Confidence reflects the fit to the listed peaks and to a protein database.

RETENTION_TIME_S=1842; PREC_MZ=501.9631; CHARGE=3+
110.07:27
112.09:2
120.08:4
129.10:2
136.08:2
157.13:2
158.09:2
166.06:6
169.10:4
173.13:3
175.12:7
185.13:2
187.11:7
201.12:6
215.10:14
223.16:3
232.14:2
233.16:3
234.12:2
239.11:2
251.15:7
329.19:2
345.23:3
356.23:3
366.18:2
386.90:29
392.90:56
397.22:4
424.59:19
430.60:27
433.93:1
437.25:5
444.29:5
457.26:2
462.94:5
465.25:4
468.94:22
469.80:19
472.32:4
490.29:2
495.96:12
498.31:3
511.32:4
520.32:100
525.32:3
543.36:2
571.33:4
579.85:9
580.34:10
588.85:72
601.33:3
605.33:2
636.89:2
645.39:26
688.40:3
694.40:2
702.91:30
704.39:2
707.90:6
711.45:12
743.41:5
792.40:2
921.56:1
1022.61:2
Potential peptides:
- VDIHTARPGIVIGR	0.99
Modifications: none; Formula: C66H114N22O18; Theoretical neutral mass: 1502.8681 Da; Error: -0.4 ppm; Explained intensity: 78%; Cleavages seen: 10 of 13; Neutral mass: 1502.867 Da; Residues whose order the peaks leave open: A6-R7, P8-I10
Fragment annotation: 520.32: y10^2, 588.85: y11^2, 392.90: y11^3, 702.91: y13^2, 110.07: immonium H, 430.60: y12^3, 645.39: y12^2, 468.94: y13^3, 469.80: y9^2, 215.10: b2, 495.96: parent-H2O^3, 711.45: y7, 579.85: y11-H2O^2, 251.15: int IH, 187.11: a2, 175.12: y1, 437.25: a4, 444.29: y4, 465.25: b4, 397.22: b7^2, 511.32: y10-H2O^2, 571.33: b11-H2O^2, 345.23: y3, 356.23: y7^2, 223.16: int IH-CO, 329.19: int TAR, 232.14: y2, 366.18: int DIH, 239.11: int HT, 158.09: y1-NH3, 112.09: immonium R-NH3, 1022.61: y10-NH3, 921.56: y9-NH3

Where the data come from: Enzymatic digestion was performed using trypsin. Precursors were fragmented using HCD; instrument: Orbitrap Exploris 480.